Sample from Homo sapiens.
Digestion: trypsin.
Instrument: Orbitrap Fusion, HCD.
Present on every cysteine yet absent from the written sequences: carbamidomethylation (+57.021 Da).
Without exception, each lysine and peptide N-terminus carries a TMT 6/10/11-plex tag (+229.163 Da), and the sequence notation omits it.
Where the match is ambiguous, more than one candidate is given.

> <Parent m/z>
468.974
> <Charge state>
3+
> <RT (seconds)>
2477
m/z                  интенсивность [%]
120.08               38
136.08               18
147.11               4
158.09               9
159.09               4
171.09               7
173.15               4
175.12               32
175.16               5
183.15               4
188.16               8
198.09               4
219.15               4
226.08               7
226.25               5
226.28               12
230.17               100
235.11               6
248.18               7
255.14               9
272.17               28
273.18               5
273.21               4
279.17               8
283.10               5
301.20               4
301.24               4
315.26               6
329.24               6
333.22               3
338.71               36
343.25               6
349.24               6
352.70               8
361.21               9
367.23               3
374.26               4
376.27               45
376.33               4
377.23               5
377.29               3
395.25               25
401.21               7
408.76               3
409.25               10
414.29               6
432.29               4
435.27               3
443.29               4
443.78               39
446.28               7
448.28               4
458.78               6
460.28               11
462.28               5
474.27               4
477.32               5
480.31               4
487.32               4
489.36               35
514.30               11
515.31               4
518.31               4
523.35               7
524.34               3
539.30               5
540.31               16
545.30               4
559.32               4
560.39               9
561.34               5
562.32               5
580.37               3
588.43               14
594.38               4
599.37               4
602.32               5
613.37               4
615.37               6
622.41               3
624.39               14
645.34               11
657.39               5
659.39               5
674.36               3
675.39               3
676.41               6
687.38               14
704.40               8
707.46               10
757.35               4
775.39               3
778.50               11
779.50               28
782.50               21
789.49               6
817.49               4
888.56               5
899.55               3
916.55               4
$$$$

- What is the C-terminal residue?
  K (lysine).

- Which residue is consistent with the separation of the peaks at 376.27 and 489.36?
  It works out to 113.09, which fits leucine or isoleucine (L/I) (residue mass 113.08).

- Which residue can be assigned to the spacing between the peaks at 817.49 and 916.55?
  It works out to 99.06, which fits valine (V) (residue mass 99.07).

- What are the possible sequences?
  RGNFLVLK
Estimated confidence: 0.98

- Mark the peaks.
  {"imm. F": 120.08, "cleaved tag": 230.17, "b3^2+": 279.17, "b4^2+": 352.70, "y1": 376.27, "b5^2+": 409.25, "b2": 443.29, "b6^2+": 458.78, "int. NFLV": 474.27, "y2": 489.36, "b3-17": 540.31, "y3": 588.43, "a4": 676.41, "b4-17": 687.38, "b4": 704.40, "b5": 817.49, "a6": 888.56, "b6": 916.55}

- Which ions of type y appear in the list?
  y1, y2 and y3.